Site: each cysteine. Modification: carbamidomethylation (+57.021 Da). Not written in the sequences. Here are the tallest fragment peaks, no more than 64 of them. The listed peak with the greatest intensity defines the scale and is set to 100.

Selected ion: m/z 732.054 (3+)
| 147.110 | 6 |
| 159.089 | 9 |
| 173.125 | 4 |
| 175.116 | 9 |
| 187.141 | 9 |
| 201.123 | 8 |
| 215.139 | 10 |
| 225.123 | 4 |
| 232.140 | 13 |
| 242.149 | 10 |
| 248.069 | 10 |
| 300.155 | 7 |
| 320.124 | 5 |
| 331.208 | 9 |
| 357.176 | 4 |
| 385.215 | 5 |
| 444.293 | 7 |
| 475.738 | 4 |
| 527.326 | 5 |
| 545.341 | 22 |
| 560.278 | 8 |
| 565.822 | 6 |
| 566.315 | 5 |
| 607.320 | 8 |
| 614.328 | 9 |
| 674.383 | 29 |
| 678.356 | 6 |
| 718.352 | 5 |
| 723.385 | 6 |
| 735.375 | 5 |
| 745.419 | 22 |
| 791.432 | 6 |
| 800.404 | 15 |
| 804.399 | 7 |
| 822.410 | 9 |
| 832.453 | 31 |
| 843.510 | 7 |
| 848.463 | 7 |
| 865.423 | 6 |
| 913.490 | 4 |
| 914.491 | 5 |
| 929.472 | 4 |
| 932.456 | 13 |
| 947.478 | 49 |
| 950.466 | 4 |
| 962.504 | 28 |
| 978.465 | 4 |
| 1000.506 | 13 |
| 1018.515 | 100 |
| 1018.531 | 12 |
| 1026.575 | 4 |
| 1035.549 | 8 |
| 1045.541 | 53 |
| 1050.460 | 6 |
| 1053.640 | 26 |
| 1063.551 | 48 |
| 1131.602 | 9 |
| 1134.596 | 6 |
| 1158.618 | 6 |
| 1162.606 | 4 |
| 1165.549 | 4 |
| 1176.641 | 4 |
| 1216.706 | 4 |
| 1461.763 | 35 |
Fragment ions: {"232.140": "y2 +GR", "331.208": "y3 +V", "444.293": "y4 +L", "545.341": "y5 +T", "674.383": "y6 +E", "745.419": "y7 +A", "832.453": "y8 +S", "947.478": "y9 +D", "1018.515": "y10 +A", "1131.602": "y11 +I", "242.149": "b2 +IQ", "357.176": "b3 +D", "607.320": "b5 +LH", "678.356": "b6 +A", "735.375": "b7 +G", "848.463": "b8 +L", "962.504": "b9 +N", "1063.551": "b10 +T", "1176.641": "b11 +I", "527.326": "y5-H2O", "929.472": "y9-H2O", "1000.506": "y10-H2O", "225.123": "b2-NH3", "718.352": "b7-NH3", "1045.541": "b10-H2O", "1158.618": "b11-H2O", "215.139": "internal-TI", "300.155": "internal-IAD"}
Best match: IQDLHAGLNTIADSAETLVGR, 99%
Modifications: none; Elemental formula: C93H156N28O33; Intensity explained: 64%; Organism: Caenorhabditis elegans; Observed mass: 2193.140 Da; Stretches of unproven order: I1-Q2, L4-H5, G20-R21

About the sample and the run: Source species: Caenorhabditis elegans. Whole-worm lysate pulldown with biotinylated modified RNA baits; TCEP reduction, iodoacetamide alkylation, Lys-C/trypsin digestion, C18 desalting; nano RP-LC (50 cm EASY-Spray C18, 4 h gradient) on Q Exactive, DDA top-15 HCD; MaxQuant, iBAQ. Sample details: material: whole worm lysate, RNA bait pulldown; time: gravid adult; medium: NGM plates with E. coli HB101. Peptides were generated by digestion with trypsin. Analysis was carried out on Q Exactive. Peaks come from MaxQuant's processed lists, in which most multiply charged fragments are given as 1+.